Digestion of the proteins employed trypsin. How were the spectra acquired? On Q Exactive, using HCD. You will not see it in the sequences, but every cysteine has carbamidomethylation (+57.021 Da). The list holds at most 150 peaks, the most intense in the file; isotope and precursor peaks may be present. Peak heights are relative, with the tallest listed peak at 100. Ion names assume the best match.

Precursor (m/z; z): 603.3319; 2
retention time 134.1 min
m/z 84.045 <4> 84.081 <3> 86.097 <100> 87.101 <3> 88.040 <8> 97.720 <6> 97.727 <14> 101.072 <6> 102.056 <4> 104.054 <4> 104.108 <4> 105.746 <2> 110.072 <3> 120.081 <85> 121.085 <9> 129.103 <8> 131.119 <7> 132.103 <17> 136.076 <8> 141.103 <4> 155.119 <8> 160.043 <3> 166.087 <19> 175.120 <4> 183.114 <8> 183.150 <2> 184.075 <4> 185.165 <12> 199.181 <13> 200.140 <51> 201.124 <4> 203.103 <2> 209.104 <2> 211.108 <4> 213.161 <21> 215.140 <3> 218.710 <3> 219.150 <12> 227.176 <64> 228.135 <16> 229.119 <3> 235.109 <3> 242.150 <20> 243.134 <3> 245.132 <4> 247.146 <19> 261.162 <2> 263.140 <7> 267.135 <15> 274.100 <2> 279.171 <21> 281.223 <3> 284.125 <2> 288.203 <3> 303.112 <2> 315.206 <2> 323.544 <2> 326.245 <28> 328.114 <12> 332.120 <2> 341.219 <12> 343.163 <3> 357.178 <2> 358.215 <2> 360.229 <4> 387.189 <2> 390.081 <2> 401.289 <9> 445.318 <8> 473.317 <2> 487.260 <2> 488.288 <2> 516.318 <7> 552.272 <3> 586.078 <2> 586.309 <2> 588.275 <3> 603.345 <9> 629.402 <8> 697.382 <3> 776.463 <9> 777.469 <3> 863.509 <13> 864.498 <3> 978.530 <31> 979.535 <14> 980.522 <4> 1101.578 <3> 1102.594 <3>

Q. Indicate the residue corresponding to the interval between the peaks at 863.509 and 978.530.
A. The separation is 115.021, consistent with aspartate (D) at residue mass 115.027.

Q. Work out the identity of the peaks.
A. 175.120 = y(1) +R; 288.203 = y(2) +I; 401.289 = y(3) +L; 516.318 = y(4) +D; 629.402 = y(5) +L; 315.206 = y(5)++; 776.463 = y(6) +F; 863.509 = y(7) +S; 978.530 = y(8) +D; 228.135 = b(2) +NL; 343.163 = b(3) +D; 211.108 = b(2)-NH3; 200.140 = a(2); 199.181 = int. LI-CO; 201.124 = int. LD-CO; 227.176 = int. LI; 229.119 = int. LD; 235.109 = int. SF; 261.162 = int. FL; 86.097 = imm(L/I); 88.040 = imm(D); 120.081 = imm(F); 87.101 = imm(L/I) iso1; 121.085 = imm(F) iso1; 777.469 = y(6) iso1; 979.535 = y(8) iso1

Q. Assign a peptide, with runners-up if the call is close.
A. NLDSFLDLIR - 0.99